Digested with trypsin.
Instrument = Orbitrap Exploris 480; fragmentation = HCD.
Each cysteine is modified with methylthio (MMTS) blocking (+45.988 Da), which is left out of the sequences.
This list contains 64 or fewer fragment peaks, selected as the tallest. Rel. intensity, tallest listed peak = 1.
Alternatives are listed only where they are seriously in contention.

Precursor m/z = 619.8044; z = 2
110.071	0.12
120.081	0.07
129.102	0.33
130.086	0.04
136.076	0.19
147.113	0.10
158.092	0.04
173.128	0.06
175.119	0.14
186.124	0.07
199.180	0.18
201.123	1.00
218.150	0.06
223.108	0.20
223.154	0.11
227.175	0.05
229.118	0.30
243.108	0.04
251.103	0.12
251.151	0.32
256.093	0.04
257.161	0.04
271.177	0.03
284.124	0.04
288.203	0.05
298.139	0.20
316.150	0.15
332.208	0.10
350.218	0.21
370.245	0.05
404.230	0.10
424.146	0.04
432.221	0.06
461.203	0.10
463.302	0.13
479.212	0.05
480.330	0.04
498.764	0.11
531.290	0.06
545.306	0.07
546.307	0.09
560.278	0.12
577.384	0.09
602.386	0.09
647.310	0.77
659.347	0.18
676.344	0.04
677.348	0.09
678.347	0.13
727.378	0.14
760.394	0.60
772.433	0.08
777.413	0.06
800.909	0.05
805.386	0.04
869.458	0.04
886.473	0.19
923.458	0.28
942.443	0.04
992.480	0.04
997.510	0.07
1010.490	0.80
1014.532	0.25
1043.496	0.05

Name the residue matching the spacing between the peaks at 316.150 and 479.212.
The gap amounts to 163.062; the matching residue is tyrosine (Y) at residue mass 163.063.

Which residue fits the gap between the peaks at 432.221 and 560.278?
Taking the difference yields 128.057, in agreement with glutamine (Q), residue mass 128.059.

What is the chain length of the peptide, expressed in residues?
10 amino acid residues.

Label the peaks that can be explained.
136.08: imm. Y
158.09: y1-NH3
175.12: y1
201.12: a2
223.11: int. SY-CO
229.12: b2
251.10: int. SY
298.14: b3-H2O
316.15: b3
432.22: y3
461.20: b4-H2O
479.21: b4
560.28: y4
647.31: y5
760.39: y6
923.46: y7
992.48: y8-H2O
1010.49: y8

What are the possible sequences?
1) DISYLSQQER [very strong, 99%]

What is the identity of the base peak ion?
The peak at m/z 201.123 comes from a2, that is, the first 2 residues (DI), charge 1+, minus CO.

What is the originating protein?
NXPE family member 4 (Nxpe4, Q5XI89), residues 262 to 271 (shared; other genes: 1).